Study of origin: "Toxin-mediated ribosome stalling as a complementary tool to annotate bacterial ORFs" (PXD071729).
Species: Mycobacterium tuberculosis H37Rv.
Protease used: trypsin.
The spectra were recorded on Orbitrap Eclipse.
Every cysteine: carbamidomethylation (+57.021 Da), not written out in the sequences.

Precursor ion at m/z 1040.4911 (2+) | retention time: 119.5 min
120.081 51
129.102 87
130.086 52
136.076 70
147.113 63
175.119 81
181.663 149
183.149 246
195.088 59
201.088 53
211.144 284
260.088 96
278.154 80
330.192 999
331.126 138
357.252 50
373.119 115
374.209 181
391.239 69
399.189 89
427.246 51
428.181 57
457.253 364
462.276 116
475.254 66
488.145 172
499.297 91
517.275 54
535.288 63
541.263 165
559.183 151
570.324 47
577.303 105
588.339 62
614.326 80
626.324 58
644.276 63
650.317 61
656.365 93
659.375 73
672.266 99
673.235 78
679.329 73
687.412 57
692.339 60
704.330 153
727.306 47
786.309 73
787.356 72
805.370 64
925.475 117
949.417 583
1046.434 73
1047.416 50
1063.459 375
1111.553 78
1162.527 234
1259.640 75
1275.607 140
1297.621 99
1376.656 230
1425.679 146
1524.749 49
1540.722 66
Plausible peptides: {"ASGDPLYTLVNPCDDALMK": 0.99}
Modified residues: only the fixed ones
Molecular formula: C89H142N22O31S2
Precursor mass error: +1.1 ppm
Bond coverage: 14 of 18
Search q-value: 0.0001
From protein: Glutamate--tRNA ligase (gltX, P9WFV9)
Protein's organism: Mycobacterium tuberculosis
Order taken from the database: A1-D4, P12-C13
What each peak is: 129.102 [y1-H2O], 130.086 [y1-NH3], 136.076 [immonium Y], 147.113 [y1], 260.088 [int SGD], 278.154 [y2], 331.126 [b4], 373.119 [int PCD], 374.209 [y3-NH3], 391.239 [y3], 428.181 [b5], 462.276 [y4], 475.254 [int PLYT], 488.145 [int PCDD], 541.263 [b6], 559.183 [int PCDDA], 577.303 [y5], 588.339 [int PLYTL], 672.266 [int PCDDAL], 687.412 [int PLYTLV], 692.339 [y6], 704.330 [b7], 787.356 [b8-H2O], 805.370 [b8], 949.417 [y8], 1046.434 [y9-NH3], 1063.459 [y9], 1162.527 [y10], 1275.607 [y11], 1376.656 [y12]